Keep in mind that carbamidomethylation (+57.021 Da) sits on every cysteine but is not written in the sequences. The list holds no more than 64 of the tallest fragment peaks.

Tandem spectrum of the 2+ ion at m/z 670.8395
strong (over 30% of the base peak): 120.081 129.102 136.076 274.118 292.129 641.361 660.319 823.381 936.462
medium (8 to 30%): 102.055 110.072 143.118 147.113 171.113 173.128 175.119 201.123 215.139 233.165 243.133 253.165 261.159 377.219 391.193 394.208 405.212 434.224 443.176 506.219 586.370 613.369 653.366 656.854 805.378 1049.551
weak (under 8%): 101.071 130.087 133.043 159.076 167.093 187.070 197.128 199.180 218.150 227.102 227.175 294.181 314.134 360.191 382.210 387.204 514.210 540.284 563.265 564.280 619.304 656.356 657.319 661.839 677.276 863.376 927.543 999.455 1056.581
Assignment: GSFLIYPESEAK
Certainty: almost certain, 99%
PTMs: none
Intensity explained: 67%
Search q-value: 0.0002
Protein: Fer-1-like protein 4 (Fer1l4, A3KGK3)
Species: Mus musculus
Observed mass: 1339.664 Da
Stretches of unproven order: G1-F3, S9-E10
Marked peaks: imm F at 120.081, y6 at 660.319, y7 at 823.381, b3-H2O at 274.118, y1-H2O at 129.102, y8 at 936.462, b3 at 292.129, imm Y at 136.076, b4 at 405.212, y4 at 434.224, a4 at 377.219, int FL at 261.159, y1 at 147.113, y2-NH3 at 201.123, int FL-CO at 233.165, y7-H2O at 805.378, y9 at 1049.551, imm E at 102.055, int PESE at 443.176, int LI-CO at 199.180, int PE at 227.102, b4-H2O at 387.204, int PESEA at 514.210, int LI at 227.175, precursor-H2O^2+ at 661.839, y1-NH3 at 130.087, y2 at 218.150, int PES at 314.134, y5 at 563.265

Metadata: The biological source of the sample is Mus musculus. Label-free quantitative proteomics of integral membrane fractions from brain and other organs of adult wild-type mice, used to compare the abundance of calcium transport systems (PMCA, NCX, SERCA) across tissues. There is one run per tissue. Sample conditions: genotype: wild type; material: bladder; extract: integral membrane fraction (carbonate-extracted); time: adult. Proteins were digested with trypsin.